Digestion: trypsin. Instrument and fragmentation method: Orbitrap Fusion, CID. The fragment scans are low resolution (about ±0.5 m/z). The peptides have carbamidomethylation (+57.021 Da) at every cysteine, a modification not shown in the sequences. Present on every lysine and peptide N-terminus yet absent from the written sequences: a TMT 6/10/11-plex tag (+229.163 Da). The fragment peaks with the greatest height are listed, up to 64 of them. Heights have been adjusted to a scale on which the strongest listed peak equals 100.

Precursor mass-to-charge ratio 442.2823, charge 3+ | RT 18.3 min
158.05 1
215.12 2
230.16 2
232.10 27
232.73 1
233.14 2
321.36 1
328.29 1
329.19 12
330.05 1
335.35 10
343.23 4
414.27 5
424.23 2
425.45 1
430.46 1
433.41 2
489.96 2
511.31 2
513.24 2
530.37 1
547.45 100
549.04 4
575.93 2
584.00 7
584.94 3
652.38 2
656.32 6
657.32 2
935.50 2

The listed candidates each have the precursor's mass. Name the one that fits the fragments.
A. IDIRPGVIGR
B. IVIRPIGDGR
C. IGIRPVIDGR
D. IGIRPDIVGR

Answer C: IGIRPVIDGR.

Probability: 99%
Peaks accounted for:
232.10 y2
656.32 y6
343.23 b1
513.24 b3
335.35 b4++
433.41 b6++
547.45 b8++
575.93 b9++
329.19 y3-H2O or y6++
657.32 y6 iso1